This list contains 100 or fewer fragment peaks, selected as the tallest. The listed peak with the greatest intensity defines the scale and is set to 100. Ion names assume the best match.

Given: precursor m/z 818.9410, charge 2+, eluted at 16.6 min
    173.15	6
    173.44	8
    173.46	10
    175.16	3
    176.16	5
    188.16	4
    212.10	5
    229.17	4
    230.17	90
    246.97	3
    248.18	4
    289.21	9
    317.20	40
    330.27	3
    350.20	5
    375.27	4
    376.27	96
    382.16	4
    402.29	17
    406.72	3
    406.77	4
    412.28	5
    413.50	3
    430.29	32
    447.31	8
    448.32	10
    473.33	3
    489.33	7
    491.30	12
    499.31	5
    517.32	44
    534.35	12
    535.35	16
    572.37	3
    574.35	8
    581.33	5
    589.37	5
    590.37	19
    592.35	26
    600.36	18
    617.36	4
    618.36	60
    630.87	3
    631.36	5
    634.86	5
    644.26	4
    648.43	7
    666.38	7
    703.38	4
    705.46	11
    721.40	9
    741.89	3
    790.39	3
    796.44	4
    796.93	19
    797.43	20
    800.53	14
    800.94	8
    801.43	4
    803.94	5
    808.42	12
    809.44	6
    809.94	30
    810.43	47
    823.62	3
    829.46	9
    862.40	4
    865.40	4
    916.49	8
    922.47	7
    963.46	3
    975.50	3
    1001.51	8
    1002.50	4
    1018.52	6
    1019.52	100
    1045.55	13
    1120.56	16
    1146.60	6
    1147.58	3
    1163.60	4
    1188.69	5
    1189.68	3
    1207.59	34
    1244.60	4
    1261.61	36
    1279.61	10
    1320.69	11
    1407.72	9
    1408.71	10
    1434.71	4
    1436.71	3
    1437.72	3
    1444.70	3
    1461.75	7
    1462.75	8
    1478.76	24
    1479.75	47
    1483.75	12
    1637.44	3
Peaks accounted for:
376.27	y1 +K(tmt)
491.30	y2 +D
592.35	y3 +T
721.40	y4 +E
808.42	y5 +S
922.47	y6 +N
1019.52	y7 +P
1120.56	y8 +T
1207.59	y9 +S
1320.69	y10 +I
317.20	b1 +(tmt)-S
430.29	b2 +I
517.32	b3 +S
618.36	b4 +T
829.46	b6 +PN
916.49	b7 +S
1045.55	b8 +E
1146.60	b9 +T
1261.61	b10 +D
574.35	y3-H2O
703.38	y4-H2O
1001.51	y7-H2O
1002.50	y7-NH3
412.28	b2-H2O
499.31	b3-H2O
600.36	b4-H2O
289.21	a1
402.29	a2
489.33	a3
590.37	a4
809.94	prec-H2O++
810.43	prec-NH3++
212.10	int. PN
230.17	cleaved tag
Best candidate: (tmt)-SISTPNSETDK(tmt)
Confidence: 99%
Runners-up: none
Modifications: a TMT 6/10/11-plex tag on the N-terminus and a TMT 6/10/11-plex tag on K11
Explained intensity: 65%
Bonds covered: 10 of 10
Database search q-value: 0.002

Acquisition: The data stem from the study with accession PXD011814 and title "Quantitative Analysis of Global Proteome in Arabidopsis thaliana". In terms of species, the sample is from Arabidopsis thaliana. Sample conditions: material: seedling. enzyme=trypsin. The fragmentation method was HCD, and the measurements were made on Q Exactive.